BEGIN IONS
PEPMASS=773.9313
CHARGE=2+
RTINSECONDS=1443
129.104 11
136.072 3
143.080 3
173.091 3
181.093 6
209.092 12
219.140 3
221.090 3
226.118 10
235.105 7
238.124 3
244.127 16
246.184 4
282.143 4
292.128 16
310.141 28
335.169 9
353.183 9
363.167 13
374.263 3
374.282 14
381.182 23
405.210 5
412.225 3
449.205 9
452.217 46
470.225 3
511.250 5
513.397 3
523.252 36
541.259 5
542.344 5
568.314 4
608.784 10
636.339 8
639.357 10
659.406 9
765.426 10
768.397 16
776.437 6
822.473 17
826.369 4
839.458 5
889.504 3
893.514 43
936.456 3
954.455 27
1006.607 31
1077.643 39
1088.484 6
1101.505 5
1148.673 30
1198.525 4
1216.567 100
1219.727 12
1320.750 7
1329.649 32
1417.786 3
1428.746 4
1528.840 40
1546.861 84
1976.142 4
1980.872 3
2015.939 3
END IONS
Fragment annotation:
ion	m/z
y2	246.184
y3	374.282
y6	659.406
y7	822.473
y8	893.514
y9	1006.607
y10	1077.643
y11	1148.673
y12	1219.727
y13	1320.750
y14	1417.786
b5	470.225
b6	541.259
b2-H2O	209.092
b3-H2O	310.141
b4-H2O	381.182
b5-H2O	452.217
b6-H2O	523.252
b7-H2O	636.339
p-NH3++	765.426
p	1546.861
int TA	173.091
int AYG	292.128
int YGLD	449.205
Top hit: EPTAAAIAYGLDKKV
How sure: very high, 99%
Modifications: none
Chemical formula: C70H115N17O22
Error: +5.0 ppm
Bond coverage: 11 of 14
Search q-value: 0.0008
Protein match: Heat shock cognate 71 kDa protein (HSPA8, P11142)
Location: 175-189
Species: Homo sapiens
Measured neutral mass: 1545.848 Da
Stretches of unproven order: G10-D12, K14-V15

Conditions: The sample is from Homo sapiens. Experimental condition: run type: fraction series; strain: IHW09043; material: HLA-homozygous B lymphoblastoid cells; medium: RPMI with 15% fetal bovine serum and sodium pyruvate; extract: HLA-DQ-bound peptides (SPVL3 antibody affinity eluate); fraction: RP-HPLC fraction 22. No protease was used to prepare these peptides. The data come from TripleTOF 5600.